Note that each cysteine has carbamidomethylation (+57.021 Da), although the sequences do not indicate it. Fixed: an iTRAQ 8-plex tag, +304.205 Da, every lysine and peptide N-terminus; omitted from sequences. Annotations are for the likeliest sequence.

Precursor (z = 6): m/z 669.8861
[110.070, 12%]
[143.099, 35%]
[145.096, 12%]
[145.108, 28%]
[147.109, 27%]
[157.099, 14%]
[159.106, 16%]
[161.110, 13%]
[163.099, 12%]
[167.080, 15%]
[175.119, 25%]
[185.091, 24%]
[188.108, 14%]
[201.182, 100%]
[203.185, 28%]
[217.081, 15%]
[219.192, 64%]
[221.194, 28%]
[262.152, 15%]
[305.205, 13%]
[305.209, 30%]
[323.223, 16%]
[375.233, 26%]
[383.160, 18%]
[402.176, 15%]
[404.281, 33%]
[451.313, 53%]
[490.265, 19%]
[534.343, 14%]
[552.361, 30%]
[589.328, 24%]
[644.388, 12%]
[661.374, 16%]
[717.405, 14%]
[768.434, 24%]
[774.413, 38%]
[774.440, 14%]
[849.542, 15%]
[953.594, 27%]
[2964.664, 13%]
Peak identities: [(305.209, "intact tag"), (451.313, "y1"), (534.343, "y2-H2O"), (552.361, "y2"), (768.434, "y4"), (953.594, "b3")]
Suggested sequence: KTDSTEVKEPSVSETKPSVSETK (confidence 0.60); or other (confidence 0.40)
Measured neutral mass: 4013.273 Da

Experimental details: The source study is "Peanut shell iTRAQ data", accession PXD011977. The sample analysed here came from Arachis hypogaea. The sample: run type: fraction series; material: shell; extract: high-pH reversed-phase peptide fraction; itraq channels: mixed treatment conditions. Protease: trypsin. MS instrument: TripleTOF 5600.